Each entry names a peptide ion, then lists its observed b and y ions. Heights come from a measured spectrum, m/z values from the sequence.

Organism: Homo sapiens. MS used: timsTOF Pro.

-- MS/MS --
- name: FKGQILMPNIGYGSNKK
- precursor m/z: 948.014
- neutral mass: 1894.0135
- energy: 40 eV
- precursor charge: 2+
#ProductMz | I | label
533.304 | 74 | y5
687.419 | 100 | b6
753.389 | 45 | y7
818.459 | 50 | b7
1077.569 | 44 | y10

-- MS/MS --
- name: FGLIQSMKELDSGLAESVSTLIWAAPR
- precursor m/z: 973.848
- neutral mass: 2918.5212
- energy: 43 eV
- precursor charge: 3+
#ProductMz | I | label
343.209 | 66 | y3
414.246 | 100 | y4
557.324 | 63 | y10^2
559.324 | 46 | b5
600.325 | 42 | y5
777.396 | 70 | b7
1014.573 | 41 | y9

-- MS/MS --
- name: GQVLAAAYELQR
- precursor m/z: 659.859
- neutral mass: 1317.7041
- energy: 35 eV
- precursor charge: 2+
#ProductMz | I | label
285.156 | 46 | b3
398.240 | 52 | b4
469.277 | 37 | b5
708.367 | 100 | y5
779.405 | 13 | y6
850.442 | 30 | y7
921.479 | 70 | y8
1034.563 | 50 | y9
1133.631 | 30 | y10